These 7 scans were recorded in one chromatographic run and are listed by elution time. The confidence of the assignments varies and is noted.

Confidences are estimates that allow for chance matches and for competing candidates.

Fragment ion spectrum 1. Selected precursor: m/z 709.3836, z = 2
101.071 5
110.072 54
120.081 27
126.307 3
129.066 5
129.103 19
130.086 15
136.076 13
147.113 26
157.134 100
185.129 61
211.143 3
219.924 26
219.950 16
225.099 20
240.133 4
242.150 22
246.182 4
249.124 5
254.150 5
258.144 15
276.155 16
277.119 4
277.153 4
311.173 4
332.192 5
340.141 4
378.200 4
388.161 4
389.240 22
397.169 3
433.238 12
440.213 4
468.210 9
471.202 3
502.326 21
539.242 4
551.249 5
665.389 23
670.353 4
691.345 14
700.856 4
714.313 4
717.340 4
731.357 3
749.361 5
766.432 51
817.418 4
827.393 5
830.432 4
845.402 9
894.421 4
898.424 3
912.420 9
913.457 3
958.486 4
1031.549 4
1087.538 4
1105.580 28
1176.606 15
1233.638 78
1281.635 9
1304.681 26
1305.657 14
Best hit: LAGAD[-18.0106]IETYLLEK (0.70) / LAGADIE[-18.0106]TYLLEK (0.20) / anything else (0.10)
Ions assigned (first sequence): a2 157.134, y11 1233.638, b2 185.129, y6 766.432, y9 1105.580, y1 147.113, y12 1304.681, y5 665.389, b3 242.150, y3 389.240, y4 502.326, y1-H2O 129.103, y2 276.155, y10 1176.606, y2-H2O 258.144, y1-NH3 130.086, Imm-Y 136.076, int. AG 129.066, int. AG-CO 101.071, int. TYL 378.200, int. YL 277.153, b9-H2O 898.424

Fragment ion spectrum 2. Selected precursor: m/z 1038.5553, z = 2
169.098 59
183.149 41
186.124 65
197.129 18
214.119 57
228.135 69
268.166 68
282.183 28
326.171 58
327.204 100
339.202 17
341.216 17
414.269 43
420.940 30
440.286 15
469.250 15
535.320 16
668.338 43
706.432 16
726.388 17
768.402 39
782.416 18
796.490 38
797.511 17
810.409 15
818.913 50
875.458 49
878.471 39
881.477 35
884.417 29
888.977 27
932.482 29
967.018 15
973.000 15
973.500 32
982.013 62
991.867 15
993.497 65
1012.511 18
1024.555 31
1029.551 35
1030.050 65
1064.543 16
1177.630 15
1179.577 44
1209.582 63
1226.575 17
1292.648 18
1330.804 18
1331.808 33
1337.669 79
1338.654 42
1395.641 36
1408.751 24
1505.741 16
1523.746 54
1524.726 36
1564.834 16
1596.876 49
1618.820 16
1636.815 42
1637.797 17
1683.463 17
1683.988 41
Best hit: unknown

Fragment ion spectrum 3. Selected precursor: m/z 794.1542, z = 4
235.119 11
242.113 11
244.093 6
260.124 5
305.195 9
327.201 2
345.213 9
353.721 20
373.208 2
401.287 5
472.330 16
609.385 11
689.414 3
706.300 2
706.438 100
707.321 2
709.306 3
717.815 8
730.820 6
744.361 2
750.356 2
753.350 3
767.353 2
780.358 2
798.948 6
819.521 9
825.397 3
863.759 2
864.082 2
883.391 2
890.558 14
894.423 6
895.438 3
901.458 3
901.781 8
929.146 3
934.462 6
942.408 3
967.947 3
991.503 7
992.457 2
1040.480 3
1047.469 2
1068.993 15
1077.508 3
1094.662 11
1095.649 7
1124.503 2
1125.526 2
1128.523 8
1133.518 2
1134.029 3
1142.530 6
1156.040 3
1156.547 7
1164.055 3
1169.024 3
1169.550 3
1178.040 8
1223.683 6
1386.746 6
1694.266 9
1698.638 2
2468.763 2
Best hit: TTGIVLDSGDGVSHTVPIYEGFALPHAILR, carrying a calcium ion in place of two protons (+37.947 Da) at an undetermined site (0.90)
Ions assigned: y6 706.438, y6²⁺ 353.721, y4 472.330, b21²⁺ 1068.993, y8 890.558, int. PH 235.119, y5 609.385, y10 1094.662, b3-H2O 242.113, y7 819.521, y5²⁺ 305.195, y6-NH3²⁺ 345.213, b23²⁺ 1178.040, b18²⁺ 894.423, y11 1223.683, y12 1386.746, b15-H2O²⁺ 730.820, y26³⁺ 934.462, y14²⁺ 798.948, b22²⁺ 1142.530, b3 260.124, y3 401.287, b22-H2O²⁺ iso1 1134.029, y25³⁺ 901.458, b23-H2O²⁺ 1169.024, b20²⁺ 1040.480, y6-NH3 689.414, b4 373.208, b16-H2O²⁺ 780.358, y24³⁺ 863.759, b22-H2O²⁺ 1133.518

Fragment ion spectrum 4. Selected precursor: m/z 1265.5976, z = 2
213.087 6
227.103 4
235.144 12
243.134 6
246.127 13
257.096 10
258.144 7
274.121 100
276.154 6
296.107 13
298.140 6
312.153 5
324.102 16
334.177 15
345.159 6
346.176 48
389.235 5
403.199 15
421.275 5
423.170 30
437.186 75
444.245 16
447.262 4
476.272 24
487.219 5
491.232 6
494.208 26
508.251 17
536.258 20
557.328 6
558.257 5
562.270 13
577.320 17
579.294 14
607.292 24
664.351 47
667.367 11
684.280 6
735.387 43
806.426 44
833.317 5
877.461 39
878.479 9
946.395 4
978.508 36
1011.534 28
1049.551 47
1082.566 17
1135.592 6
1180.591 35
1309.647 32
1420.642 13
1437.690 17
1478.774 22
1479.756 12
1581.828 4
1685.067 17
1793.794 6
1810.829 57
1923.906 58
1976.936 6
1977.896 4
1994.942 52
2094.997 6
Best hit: LC[+57.0215]YVALD[-18.0106]FEQEMATAAASTSLEK (0.70) / LC[+57.0215]YVALDFE[-18.0106]QEMATAAASTSLEK (0.20)
Ions assigned (first sequence): b2 274.121, b3 437.186, y18 1923.906, y17 1810.829, y19 1994.942, y11 1049.551, y6 664.351, y8 806.426, y7 735.387, y9 877.461, y10 978.508, y12 1180.591, y13 1309.647, int. C[+57.0215]YV 423.170, int. C[+57.0215]YVA 494.208, b5 607.292, y4 476.272, b4 536.258, y14 1437.690, y5 577.320, int. C[+57.0215]Y 324.102, int. YVA 334.177, a5 579.294, a2 246.127, int. C[+57.0215]Y-CO 296.107, y2-H2O 258.144, y17-NH3 1793.794, y2 276.154, y19-H2O 1976.936, int. LE 243.134, int. LD[-18.0106]FE 487.219, y3 389.235, y19-NH3 1977.896, int. YVAL 447.262

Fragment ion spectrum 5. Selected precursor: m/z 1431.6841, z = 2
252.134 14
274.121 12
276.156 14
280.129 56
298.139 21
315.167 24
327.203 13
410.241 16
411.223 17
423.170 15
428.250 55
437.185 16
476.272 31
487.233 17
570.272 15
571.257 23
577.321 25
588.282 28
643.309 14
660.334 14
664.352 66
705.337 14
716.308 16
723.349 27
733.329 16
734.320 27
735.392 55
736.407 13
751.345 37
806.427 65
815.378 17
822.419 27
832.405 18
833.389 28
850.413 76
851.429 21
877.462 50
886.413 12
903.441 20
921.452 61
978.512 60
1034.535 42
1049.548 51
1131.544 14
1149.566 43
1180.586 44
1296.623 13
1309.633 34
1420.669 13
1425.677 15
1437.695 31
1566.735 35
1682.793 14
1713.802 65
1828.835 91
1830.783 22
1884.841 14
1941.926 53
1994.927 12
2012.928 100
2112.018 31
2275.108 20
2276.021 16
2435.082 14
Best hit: [+57.0215]-EKLC[+57.0215]YVALDFEQEMATAAASTSLEK (0.60) / EK[+57.0215]LC[+57.0215]YVALDFEQEMATAAASTSLEK (0.15) / anything else (0.25)
Ions assigned (first sequence): y17 1828.835, b6 850.413, y6 664.352, y16 1713.802, y8 806.427, b7 921.452, y10 978.512, y7 735.392, b3 428.250, y18 1941.926, y11 1049.548, y9 877.462, y12 1180.586, b9 1149.566, b8 1034.535, b5 751.345, y15 1566.735, y13 1309.633, y14 1437.695, y20 2112.018, y4 476.272, b4 588.282, b6-NH3 833.389, b5-NH3 734.320, a6 822.419, a5 723.349, y5 577.321, b2 315.167, b4-NH3 571.257, b2-NH3 298.139, b7-H2O 903.441, b6-H2O 832.405, b3-NH3 411.223, b3-H2O 410.241, b5-H2O 733.329, int. LC[+57.0215]Y 437.185, b4-H2O 570.272, int. C[+57.0215]YV 423.170, b11 1425.677, y2 276.156, b9-H2O 1131.544, b15 1884.841, y14-NH3 1420.669, b10 1296.623, int. LC[+57.0215] 274.121, y19-H2O 1994.927

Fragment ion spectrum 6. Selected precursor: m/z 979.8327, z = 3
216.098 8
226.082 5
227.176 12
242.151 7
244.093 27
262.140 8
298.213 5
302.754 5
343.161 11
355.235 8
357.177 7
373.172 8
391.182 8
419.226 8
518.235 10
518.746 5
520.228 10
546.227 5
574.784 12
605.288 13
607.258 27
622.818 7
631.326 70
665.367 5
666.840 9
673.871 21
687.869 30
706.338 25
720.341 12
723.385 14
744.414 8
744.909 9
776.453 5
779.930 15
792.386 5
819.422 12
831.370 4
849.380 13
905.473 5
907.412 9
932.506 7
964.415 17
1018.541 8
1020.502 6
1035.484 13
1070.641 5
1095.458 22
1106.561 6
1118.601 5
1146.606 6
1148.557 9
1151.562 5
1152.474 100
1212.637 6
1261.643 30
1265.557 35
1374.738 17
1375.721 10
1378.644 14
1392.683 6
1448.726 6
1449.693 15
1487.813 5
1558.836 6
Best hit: ILQDYK[+58.0055]SLQDIIAILGMDELSEEDK (0.70) / anything else (0.30)
Ions assigned: y10 1152.474, y11 1265.557, int. QD 244.093, y5 607.258, y9 1095.458, y8 964.415, y13 1449.693, y12 1378.644, y7 849.380, b2 227.176, b6 819.422, y6 720.341, y4 520.228, b11 1375.721, b12²⁺ 744.909, y3 391.182, y3-H2O 373.172, b3 355.235, y2 262.140, int. QD-CO 216.098, int. LQ 242.151, b10-H2O²⁺ 622.818, int. LQD 357.177, int. IIA 298.213, y7-H2O 831.370

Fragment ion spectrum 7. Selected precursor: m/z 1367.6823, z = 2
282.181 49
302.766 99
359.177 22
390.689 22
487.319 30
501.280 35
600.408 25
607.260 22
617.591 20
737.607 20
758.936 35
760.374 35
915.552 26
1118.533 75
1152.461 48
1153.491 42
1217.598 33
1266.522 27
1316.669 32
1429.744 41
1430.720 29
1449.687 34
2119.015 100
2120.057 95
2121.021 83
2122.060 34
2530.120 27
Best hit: NMITGTAQMDGAILVVAATDGAMPQTR at M+1 (0.90)
Ions assigned: y11 1118.533, y14 1429.744, y7 760.374, y4 501.280, y12 1217.598, y13 1316.669, b3 359.177

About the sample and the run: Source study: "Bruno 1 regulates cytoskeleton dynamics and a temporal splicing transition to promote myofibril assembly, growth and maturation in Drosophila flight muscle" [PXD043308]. The sample analysed here came from Drosophila melanogaster. Experimental condition: material: flight muscle. The peptides result from digestion with trypsin. The measurements used Q Exactive HF as the mass spectrometer and HCD for fragmentation.